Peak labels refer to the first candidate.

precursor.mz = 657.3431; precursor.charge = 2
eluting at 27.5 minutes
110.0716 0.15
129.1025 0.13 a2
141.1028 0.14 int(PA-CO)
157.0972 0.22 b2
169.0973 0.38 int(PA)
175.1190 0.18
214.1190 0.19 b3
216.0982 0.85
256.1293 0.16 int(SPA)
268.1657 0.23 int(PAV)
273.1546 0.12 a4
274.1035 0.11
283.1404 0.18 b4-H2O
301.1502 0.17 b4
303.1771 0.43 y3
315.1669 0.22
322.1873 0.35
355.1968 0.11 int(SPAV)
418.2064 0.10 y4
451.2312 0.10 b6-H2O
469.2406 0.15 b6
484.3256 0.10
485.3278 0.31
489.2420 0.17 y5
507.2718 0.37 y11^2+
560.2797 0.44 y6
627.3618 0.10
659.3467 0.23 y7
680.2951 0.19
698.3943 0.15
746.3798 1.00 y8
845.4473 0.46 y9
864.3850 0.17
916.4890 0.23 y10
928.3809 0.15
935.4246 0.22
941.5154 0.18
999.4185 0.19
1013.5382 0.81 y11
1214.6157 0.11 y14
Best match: VGGSPAVSVAADGRA [very high]
Theoretical neutral mass: 1312.6735 Da | Intensity explained: 65% | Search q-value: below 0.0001 | From protein: Glycosyl transferase (FRAAL1252, Q0RRA7) | Protein positions: 472-486 | Neutral mass: 1312.672 Da

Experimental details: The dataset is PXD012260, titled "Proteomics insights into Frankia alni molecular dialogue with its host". The sample was taken from Frankia alni ACN14a. Experimental condition: strain: ACN14a. Digest: trypsin. MS instrument: Q Exactive.